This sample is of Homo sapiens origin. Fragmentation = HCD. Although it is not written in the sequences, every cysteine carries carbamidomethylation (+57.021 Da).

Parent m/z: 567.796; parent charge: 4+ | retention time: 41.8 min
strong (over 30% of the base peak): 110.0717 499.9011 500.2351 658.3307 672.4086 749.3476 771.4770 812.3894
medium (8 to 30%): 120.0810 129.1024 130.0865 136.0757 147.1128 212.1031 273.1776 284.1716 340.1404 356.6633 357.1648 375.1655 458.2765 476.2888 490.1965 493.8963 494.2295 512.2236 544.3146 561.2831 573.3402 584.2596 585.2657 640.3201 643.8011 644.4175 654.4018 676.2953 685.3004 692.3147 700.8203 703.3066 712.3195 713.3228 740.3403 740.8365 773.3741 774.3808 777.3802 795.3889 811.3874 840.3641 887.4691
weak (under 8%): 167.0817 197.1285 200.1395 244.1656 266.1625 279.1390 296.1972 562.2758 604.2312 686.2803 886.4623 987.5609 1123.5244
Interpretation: KFLSPVVPNYDNVHPNYHK
Confidence: 99%
From protein: Eukaryotic translation initiation factor 3 subunit L (EIF3L, Q9Y262)
Location: 419-437
Fragment annotation:
mz,ion
110.0717,Imm-H
120.0810,Imm-F
129.1024,y1-H2O
130.0865,y1-NH3
136.0757,Imm-Y
147.1128,y1
197.1285,int PV
212.1031,int PN
266.1625,y2-H2O
284.1716,y2
296.1972,int PVV
375.1655,int PNY
458.2765,b4-H2O
476.2888,b4
490.1965,int PNYD
499.9011,y12+++
500.2351,y12+++ isotope
512.2236,int HPNY
561.2831,y4
573.3402,b5
643.8011,y10++
644.4175,a6
654.4018,b6-H2O
658.3307,y5
672.4086,b6
692.3147,y11-NH3++
700.8203,y11++
703.3066,int PNYDNV
740.3403,y12-H2O++
740.8365,y12-NH3++
749.3476,y12++
771.4770,b7
795.3889,y6
1123.5244,y9